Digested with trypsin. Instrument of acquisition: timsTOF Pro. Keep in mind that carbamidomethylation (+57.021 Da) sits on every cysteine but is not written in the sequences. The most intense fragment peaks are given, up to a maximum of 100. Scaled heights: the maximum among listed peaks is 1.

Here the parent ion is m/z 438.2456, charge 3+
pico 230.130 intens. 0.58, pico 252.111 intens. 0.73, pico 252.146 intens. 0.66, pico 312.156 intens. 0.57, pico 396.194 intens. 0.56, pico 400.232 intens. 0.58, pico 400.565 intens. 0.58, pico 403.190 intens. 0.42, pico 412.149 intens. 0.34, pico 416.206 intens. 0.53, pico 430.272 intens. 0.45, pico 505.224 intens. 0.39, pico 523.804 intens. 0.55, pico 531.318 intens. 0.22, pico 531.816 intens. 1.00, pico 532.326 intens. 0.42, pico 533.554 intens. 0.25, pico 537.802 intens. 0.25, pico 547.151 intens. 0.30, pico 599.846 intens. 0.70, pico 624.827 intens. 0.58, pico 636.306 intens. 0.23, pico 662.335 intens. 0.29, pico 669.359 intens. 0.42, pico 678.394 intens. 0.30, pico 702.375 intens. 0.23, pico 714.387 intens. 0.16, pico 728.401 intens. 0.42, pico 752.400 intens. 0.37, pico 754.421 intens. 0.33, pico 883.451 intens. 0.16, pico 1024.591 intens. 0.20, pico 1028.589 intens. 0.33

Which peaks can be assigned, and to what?
430.27 [y4]; 531.32 [y5]; 678.39 [y6]; 599.85 [y10++]; 400.23 [y10+++]; 252.11 [b2]; 883.45 [b7]; 505.22 [b4-NH3]; 400.57 [y10+++ iso1]

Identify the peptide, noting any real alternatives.
NHNRLFTIAAR [high]